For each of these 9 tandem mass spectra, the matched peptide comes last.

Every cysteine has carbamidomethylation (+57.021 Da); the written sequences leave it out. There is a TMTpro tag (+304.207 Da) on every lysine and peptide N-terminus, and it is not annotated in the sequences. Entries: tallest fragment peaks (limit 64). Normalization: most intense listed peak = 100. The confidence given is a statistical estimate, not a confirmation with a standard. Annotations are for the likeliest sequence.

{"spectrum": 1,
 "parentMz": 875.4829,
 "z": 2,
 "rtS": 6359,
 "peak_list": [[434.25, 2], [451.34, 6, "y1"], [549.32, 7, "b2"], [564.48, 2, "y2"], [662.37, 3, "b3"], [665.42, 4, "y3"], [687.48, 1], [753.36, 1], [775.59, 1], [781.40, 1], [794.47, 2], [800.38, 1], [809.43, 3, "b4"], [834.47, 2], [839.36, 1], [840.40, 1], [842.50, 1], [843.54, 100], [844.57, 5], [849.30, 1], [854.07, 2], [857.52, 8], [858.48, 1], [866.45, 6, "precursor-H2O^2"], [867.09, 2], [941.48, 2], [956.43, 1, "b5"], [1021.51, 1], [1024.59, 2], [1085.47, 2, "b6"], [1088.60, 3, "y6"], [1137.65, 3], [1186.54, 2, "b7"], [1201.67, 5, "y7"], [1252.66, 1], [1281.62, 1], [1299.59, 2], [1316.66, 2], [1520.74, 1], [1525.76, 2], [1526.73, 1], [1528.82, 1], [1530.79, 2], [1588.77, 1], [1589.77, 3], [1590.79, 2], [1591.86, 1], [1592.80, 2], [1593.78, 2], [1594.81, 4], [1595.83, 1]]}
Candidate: EDIFM[Oxidation]ETLK
Match confidence: very strong
Modified residues: oxidation on M5
Calculated monoisotopic mass: 1748.9516 Da
Mass error: -0.2 ppm
Matched intensity: 21%
From protein: Zinc-alpha-2-glycoprotein (AZGP1, P25311)
Location: 94-102

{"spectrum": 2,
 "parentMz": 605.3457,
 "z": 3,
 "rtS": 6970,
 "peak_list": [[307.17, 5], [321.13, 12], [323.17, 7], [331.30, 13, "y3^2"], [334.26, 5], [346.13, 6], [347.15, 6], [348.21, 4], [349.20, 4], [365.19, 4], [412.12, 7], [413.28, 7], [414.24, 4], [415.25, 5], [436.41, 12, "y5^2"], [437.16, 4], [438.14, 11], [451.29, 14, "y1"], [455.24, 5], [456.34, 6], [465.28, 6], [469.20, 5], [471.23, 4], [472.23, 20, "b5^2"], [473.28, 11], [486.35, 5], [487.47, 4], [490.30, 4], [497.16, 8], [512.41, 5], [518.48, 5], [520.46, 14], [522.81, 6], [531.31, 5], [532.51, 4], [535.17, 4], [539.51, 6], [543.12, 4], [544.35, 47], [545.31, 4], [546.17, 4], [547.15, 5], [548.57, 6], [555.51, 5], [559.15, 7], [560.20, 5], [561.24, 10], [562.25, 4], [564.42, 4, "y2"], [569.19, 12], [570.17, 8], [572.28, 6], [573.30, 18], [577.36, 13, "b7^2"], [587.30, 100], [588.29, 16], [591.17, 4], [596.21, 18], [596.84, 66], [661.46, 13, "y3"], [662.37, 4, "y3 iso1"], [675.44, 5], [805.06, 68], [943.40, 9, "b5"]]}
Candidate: ACMFEPLPIK
Match confidence: strong
Modified residues: only the fixed ones
Calculated monoisotopic mass: 1813.0127 Da
Mass error: +1.4 ppm
Matched intensity: 14%
From protein: A-kinase anchor protein 9 (AKAP9, Q99996)
Location: 2764-2773

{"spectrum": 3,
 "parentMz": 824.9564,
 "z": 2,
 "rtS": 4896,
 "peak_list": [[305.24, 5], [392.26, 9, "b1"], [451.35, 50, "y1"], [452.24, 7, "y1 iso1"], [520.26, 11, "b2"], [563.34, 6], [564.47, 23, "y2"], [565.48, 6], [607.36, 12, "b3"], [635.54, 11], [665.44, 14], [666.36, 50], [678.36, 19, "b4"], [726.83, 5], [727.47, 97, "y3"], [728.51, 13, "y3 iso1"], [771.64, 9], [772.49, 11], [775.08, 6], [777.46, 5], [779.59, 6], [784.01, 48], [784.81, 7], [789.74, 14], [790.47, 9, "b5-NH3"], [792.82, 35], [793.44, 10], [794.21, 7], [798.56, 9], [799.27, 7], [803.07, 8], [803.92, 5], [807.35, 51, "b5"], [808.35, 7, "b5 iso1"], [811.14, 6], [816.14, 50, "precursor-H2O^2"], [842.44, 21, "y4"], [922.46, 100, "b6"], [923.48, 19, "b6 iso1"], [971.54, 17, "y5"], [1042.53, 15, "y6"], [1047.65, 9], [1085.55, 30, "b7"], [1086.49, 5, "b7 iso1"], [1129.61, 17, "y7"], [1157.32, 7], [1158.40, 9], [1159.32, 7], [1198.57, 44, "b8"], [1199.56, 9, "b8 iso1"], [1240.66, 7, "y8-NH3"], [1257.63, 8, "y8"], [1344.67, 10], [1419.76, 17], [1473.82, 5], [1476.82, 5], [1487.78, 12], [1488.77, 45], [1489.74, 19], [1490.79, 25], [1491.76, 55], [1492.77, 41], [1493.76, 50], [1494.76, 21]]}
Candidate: SQSAEDYLK
Match confidence: very strong
Modified residues: only the fixed ones
Calculated monoisotopic mass: 1647.8965 Da
Mass error: +1.1 ppm
Matched intensity: 51%
From protein: Ubinuclein-2 (UBN2, Q6ZU65)
Location: 631-639

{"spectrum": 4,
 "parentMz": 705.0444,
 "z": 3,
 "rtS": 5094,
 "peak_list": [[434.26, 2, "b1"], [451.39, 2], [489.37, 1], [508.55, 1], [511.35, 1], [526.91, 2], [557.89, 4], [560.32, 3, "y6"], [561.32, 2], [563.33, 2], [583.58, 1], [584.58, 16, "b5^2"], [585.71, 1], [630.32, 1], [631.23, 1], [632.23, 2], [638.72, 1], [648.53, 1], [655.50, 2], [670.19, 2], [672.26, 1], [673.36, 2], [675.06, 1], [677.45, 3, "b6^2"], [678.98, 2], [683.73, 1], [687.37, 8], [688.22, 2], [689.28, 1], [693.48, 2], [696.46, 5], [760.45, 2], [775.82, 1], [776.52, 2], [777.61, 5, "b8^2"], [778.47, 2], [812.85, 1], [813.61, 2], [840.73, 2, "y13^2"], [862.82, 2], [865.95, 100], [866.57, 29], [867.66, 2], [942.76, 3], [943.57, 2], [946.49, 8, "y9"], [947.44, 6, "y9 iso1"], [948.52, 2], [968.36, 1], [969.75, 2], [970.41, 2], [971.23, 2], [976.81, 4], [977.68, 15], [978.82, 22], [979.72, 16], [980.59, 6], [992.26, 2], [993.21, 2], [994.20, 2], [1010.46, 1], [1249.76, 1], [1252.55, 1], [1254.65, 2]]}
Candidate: EEGKDWAEAVGASR
Match confidence: strong
Modified residues: only the fixed ones
Calculated monoisotopic mass: 2112.1097 Da
Mass error: +0.8 ppm
Matched intensity: 13%
From protein: Protein PRRC2B (PRRC2B, Q5JSZ5)
Location: 430-443

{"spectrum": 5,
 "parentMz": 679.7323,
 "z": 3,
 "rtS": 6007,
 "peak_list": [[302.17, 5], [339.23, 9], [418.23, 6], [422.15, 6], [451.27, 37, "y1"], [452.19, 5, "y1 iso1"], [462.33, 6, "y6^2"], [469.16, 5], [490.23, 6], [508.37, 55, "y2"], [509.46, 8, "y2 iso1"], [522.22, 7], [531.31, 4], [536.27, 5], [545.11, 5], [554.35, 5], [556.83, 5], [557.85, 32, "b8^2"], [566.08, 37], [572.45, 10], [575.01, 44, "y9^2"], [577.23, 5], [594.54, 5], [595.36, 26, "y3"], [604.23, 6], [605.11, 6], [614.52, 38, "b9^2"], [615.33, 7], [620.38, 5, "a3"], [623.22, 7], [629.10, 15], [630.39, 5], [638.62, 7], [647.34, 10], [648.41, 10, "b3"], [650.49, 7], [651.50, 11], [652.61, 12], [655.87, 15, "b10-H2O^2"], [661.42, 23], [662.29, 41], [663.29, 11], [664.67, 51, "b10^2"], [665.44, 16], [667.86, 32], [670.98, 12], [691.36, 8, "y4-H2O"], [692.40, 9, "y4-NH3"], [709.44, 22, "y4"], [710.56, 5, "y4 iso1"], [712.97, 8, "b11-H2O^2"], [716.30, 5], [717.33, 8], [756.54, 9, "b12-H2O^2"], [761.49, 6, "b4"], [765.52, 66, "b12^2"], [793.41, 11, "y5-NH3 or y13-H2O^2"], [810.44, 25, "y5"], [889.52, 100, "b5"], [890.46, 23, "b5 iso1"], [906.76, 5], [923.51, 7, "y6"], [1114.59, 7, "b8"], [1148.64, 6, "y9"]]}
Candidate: ELTLQPGALTNSGK
Match confidence: very strong
Modified residues: only the fixed ones
Calculated monoisotopic mass: 2036.1763 Da
Mass error: -0.6 ppm
Matched intensity: 64%
From protein: Sperm-associated antigen 5 (SPAG5, Q96R06)
Location: 28-41

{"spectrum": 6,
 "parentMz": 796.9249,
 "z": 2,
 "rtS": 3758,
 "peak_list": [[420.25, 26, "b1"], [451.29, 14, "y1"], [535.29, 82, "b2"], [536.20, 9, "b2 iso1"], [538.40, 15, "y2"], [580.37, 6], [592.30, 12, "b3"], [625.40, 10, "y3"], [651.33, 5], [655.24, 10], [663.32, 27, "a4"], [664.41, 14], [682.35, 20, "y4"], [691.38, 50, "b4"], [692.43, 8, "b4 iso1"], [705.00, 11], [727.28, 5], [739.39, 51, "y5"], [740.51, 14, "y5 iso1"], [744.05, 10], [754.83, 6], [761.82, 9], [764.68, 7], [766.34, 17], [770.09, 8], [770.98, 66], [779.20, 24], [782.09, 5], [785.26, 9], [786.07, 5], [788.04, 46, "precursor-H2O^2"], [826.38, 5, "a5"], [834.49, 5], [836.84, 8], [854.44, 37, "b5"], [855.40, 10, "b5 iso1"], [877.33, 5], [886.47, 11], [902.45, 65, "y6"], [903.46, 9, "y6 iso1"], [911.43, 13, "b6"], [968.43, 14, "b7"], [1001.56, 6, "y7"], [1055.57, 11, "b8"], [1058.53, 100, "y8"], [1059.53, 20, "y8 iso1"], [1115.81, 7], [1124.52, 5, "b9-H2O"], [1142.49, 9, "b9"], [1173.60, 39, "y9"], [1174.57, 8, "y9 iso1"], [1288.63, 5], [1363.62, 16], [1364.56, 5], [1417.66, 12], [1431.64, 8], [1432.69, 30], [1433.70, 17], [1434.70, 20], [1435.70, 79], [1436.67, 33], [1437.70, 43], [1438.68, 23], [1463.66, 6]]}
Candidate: DDGVYGGSSK
Match confidence: very strong
Modified residues: only the fixed ones
Calculated monoisotopic mass: 1591.8339 Da
Mass error: +0.8 ppm
Matched intensity: 57%
From protein: Separin (ESPL1, Q14674)
Location: 379-388

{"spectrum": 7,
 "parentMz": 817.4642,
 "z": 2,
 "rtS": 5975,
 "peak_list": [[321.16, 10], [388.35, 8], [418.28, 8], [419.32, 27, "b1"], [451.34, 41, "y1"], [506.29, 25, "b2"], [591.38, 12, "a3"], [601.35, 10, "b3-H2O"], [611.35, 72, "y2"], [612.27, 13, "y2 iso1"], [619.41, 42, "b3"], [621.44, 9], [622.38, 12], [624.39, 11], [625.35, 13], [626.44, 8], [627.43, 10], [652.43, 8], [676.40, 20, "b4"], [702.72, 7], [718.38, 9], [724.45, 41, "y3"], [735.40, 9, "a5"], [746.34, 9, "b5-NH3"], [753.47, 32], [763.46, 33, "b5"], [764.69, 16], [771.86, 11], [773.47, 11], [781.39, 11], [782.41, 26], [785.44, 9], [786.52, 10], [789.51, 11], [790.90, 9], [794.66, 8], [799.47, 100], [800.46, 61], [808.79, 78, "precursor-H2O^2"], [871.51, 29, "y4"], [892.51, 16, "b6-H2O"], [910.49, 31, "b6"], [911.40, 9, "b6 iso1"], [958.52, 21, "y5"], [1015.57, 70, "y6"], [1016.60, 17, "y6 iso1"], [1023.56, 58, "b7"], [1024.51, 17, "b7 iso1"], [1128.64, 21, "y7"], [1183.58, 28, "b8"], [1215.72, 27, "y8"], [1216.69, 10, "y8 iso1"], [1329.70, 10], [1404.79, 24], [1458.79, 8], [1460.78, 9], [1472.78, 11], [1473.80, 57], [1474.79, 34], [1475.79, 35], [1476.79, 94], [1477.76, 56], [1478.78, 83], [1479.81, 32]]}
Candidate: NSLGSFICK
Match confidence: very strong
Modified residues: only the fixed ones
Calculated monoisotopic mass: 1632.9155 Da
Mass error: -1.0 ppm
Matched intensity: 47%
From protein: Mediator of RNA polymerase II transcription subunit 8 (MED8, Q96G25)
Location: 24-32

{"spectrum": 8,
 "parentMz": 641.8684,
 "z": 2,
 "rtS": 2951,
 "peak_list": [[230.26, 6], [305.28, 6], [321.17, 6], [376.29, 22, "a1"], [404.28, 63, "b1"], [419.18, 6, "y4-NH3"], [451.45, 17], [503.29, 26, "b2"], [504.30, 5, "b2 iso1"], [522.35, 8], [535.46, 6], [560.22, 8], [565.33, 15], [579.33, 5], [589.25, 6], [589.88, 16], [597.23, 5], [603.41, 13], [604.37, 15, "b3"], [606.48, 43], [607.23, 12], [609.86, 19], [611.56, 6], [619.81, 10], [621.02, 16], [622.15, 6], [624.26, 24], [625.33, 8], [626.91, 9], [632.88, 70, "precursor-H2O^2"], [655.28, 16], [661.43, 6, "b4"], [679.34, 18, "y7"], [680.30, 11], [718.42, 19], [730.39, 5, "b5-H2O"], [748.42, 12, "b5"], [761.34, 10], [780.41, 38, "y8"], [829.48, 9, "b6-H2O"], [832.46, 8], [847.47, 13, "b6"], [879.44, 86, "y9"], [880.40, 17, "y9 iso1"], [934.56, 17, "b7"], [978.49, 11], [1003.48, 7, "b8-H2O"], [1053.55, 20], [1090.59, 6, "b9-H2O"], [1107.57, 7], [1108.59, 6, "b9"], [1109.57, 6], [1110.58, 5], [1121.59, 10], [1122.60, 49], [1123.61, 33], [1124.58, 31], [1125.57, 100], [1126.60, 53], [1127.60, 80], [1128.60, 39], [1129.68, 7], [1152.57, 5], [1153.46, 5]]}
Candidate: VVTGSVSSSR
Match confidence: very strong
Modified residues: only the fixed ones
Calculated monoisotopic mass: 1281.7213 Da
Mass error: +0.7 ppm
Matched intensity: 36%
From protein: Serine/threonine-protein kinase Nek4 (NEK4, P51957)
Location: 592-601

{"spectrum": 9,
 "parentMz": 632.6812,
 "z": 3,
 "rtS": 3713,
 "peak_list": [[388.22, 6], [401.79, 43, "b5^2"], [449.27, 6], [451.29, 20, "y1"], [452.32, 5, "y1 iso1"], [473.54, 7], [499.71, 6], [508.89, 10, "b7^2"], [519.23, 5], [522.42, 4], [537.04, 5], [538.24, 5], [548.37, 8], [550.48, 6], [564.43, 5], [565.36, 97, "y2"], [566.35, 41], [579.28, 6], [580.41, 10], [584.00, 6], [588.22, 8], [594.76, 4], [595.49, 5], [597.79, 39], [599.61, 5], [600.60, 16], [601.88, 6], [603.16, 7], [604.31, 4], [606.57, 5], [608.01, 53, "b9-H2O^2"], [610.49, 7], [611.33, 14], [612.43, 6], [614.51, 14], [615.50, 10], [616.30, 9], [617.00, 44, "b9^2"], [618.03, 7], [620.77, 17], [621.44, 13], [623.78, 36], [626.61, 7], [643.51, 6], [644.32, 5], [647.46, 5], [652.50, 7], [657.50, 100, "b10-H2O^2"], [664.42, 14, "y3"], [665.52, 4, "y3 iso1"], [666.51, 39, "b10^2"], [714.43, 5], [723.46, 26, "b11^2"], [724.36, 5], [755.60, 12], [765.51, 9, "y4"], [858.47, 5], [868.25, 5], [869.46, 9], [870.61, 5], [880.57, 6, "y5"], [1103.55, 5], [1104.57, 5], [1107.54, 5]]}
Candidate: HSDASLTDTVNK
Match confidence: very strong
Modified residues: only the fixed ones
Calculated monoisotopic mass: 1895.0246 Da
Mass error: -1.5 ppm
Matched intensity: 51%
From protein: Protein TASOR (TASOR, Q9UK61)
Location: 784-795

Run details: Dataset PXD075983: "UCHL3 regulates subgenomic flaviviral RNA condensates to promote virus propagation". Organism of origin: Homo sapiens. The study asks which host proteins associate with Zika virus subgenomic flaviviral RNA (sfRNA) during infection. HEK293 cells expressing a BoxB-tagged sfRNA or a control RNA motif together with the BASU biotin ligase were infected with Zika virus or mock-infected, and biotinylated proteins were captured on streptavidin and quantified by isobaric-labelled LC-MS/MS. Sample conditions: strain: HEK293; material: streptavidin pulldown of cell lysate; extract: biotinylated proteins (BASU proximity labelling, streptavidin enrichment); mixed conditions: ZIKV sfRNA-BoxB or control RNA motif, Zika virus or mock infection. The proteins underwent trypsin digestion. Peptides were fragmented with CID and the spectra were recorded on Q Exactive HF. Fragment tolerance: 0.5 m/z.